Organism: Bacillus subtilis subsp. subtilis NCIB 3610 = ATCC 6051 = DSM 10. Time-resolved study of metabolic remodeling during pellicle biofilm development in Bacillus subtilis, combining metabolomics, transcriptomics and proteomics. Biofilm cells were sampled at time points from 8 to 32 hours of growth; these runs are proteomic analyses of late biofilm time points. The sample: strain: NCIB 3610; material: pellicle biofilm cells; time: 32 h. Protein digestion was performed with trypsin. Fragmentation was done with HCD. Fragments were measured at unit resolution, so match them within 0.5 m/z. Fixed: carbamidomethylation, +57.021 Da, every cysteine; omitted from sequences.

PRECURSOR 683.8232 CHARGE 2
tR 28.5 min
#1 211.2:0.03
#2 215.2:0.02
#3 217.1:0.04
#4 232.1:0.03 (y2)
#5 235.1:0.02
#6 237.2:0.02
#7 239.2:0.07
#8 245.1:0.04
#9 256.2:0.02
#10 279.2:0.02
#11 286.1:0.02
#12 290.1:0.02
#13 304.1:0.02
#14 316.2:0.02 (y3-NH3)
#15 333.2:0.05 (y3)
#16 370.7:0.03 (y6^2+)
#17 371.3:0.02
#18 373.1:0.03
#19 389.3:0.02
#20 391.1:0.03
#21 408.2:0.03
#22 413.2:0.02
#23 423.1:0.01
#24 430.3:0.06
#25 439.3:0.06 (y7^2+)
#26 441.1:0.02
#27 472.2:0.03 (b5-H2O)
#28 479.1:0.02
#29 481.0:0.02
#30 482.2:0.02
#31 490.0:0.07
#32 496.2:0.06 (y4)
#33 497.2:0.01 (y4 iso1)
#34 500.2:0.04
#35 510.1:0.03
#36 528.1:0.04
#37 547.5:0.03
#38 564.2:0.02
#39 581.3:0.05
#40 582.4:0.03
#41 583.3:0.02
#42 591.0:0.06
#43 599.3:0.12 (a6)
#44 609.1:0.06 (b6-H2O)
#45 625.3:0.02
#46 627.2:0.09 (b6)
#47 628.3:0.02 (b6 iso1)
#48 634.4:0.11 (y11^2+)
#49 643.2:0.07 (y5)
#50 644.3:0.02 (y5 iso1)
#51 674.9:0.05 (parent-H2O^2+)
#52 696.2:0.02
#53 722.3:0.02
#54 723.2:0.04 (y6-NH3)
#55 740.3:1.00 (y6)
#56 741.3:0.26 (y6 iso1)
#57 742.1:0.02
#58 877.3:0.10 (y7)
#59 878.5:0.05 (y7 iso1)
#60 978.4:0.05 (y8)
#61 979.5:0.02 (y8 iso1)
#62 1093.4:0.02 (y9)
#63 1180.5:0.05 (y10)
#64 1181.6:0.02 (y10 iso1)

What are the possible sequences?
{"VSSDTHPFYTGR": 0.99}

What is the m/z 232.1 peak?
m/z 232.1 corresponds to y2, i.e. the last 2 residues (GR), charge 1+.

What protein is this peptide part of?
Large ribosomal subunit protein bL31B (rpmE2, O34967), residues 50 to 61.

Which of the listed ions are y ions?
y2, y3, y4, y5, y6, y7, y8, y9, y10 and y11.